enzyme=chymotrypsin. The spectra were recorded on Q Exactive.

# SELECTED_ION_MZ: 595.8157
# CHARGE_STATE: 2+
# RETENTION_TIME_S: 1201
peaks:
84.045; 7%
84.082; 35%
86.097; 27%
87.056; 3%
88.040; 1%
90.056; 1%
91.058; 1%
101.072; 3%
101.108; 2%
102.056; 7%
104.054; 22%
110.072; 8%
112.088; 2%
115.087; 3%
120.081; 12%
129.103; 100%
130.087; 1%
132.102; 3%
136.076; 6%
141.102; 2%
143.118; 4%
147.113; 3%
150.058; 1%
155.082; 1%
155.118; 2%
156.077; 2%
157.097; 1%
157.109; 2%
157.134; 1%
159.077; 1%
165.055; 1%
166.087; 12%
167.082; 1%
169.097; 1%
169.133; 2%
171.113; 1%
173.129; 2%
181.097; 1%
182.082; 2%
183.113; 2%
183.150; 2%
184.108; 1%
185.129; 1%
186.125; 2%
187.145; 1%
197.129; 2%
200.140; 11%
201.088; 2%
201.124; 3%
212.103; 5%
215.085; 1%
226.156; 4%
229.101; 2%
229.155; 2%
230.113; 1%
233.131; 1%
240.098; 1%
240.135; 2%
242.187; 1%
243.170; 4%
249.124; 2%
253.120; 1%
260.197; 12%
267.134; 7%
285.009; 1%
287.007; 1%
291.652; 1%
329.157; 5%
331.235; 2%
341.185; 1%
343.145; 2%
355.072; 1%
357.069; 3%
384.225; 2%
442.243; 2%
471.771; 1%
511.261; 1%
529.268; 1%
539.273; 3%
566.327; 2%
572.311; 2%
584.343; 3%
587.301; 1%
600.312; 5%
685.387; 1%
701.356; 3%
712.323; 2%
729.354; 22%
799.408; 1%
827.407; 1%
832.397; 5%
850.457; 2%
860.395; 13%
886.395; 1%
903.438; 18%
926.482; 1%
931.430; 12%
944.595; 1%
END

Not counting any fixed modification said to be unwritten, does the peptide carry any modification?
None to report.

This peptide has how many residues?
Peptide length = 11 residues.

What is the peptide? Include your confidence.
RGDLSAEMAKL
Conf.: high, 99%

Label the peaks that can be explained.
imm E-18 84.045, imm K-17 84.082, imm L/I 86.097, imm D 88.040, imm K 101.108, imm E 102.056, imm M 104.054, imm R-17 112.088, y1 132.102, y2-18 242.187, y2-17 243.170, y2 260.197, b6-18^2+ 291.652, b3 329.157, y3 331.235, b4 442.243, b5-18 511.261, precursor-17^2+ 587.301, b6 600.312, a7 701.356, b7-17 712.323, b7 729.354, a8 832.397, b8 860.395, a9 903.438, b9 931.430

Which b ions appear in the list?
b3, b4, b6, b7, b8 and b9.

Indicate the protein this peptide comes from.
Putative Outer membrane protein, OmpA/MotB family (NITMOv2_0198, A0A0K2G6R5), residues 259 to 269.

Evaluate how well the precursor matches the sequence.
Calculated m/z 595.8135 implies an error of +3.6 ppm.

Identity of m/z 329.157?
That's b3 at m/z 329.157, in other words the first 3 residues (RGD), charge 1+.